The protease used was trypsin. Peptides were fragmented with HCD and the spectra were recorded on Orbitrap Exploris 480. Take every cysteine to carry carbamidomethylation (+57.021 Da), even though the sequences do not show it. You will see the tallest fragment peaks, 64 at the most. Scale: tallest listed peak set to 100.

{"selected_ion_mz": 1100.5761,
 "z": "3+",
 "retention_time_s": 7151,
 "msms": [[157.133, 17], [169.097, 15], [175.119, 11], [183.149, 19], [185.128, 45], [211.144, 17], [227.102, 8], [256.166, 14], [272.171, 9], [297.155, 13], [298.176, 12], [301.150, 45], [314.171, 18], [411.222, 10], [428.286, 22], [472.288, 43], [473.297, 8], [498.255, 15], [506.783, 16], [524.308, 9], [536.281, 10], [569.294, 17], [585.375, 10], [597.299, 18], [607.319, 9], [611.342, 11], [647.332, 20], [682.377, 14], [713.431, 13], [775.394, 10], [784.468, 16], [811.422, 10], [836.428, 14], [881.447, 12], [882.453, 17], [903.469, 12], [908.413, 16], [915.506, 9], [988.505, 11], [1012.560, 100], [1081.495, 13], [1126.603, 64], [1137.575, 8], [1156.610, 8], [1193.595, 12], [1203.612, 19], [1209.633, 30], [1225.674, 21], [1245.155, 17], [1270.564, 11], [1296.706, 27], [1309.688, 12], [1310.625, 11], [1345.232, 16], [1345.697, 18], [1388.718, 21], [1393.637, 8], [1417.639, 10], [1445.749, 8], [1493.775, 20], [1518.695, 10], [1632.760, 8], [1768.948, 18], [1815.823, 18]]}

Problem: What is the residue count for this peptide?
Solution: 31 residues.

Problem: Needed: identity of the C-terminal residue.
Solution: Arginine (R).

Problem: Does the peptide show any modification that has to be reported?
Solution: No reportable modification.

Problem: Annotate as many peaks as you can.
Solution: 175.119 -> y1; 472.288 -> y4; 585.375 -> y5; 713.431 -> y6; 784.468 -> y7; 915.506 -> y8; 1012.560 -> y9; 506.783 -> y9(2+); 1126.603 -> y10; 1225.674 -> y11; 1296.706 -> y12; 1768.948 -> y16; 1209.633 -> y22(2+); 1245.155 -> y23(2+); 1309.688 -> y24(2+); 1388.718 -> y26(2+); 1493.775 -> y28(2+); 185.128 -> b2; 314.171 -> b3; 411.222 -> b4; 524.308 -> b5; 611.342 -> b6; 682.377 -> b7; 811.422 -> b8; 882.453 -> b9; 988.505 -> y18-NH3(2+); 157.133 -> a2; 169.097 -> int. AP; 183.149 -> int. PL-CO; 211.144 -> int. PL; 227.102 -> int. EP; 298.176 -> int. PLS; 498.255 -> int. PLSAE; 569.294 -> int. PLSAEA

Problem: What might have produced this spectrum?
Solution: LAEPLSAEAPLNTHSPDFIAVNPMAQIPSIR 0.99

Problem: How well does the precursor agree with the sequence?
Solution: Theoretical m/z = 1100.5746, thus error = +1.4 ppm.